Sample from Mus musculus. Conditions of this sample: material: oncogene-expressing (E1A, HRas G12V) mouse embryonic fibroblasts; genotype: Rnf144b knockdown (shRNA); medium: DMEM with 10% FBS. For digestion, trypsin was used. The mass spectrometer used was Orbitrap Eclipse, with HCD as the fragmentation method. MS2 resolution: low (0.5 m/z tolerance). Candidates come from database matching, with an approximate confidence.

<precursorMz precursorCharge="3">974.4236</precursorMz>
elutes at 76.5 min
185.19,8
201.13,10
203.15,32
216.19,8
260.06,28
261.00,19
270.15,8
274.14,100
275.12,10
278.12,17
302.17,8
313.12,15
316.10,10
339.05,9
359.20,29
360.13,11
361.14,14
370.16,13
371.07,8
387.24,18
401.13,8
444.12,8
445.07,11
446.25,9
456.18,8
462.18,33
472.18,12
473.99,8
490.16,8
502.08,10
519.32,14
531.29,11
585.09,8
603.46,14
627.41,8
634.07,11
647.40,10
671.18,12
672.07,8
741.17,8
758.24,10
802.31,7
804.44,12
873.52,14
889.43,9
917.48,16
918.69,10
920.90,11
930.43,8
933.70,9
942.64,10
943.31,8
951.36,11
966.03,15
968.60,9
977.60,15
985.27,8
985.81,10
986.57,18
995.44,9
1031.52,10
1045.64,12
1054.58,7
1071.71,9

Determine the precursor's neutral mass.
First m/z − 1.00728, then × 3: 2920.249 Da.

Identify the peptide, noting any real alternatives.
* MAAISESNINLC[Carbamidomethyl]GSHC[Carbamidomethyl]GVSIGEDGPSQM (0.99)

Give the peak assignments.
b2-H2O at 185.19, b2 at 203.15, b3 at 274.14, y2 at 278.12, b6^2+ at 302.17, b4 at 387.24, b5-H2O at 456.18, y4 at 462.18, y5 at 519.32, b6 at 603.46, y8-H2O at 802.31, b8 at 804.44, b16^2+ at 873.52, y17^2+ at 889.43, b9 at 917.48, b18-H2O^2+ at 942.64, b18^2+ at 951.36, prec-H2O^3+ at 968.60, b10 at 1031.52

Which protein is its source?
Transketolase (Tkt, P40142), residues 402 to 429.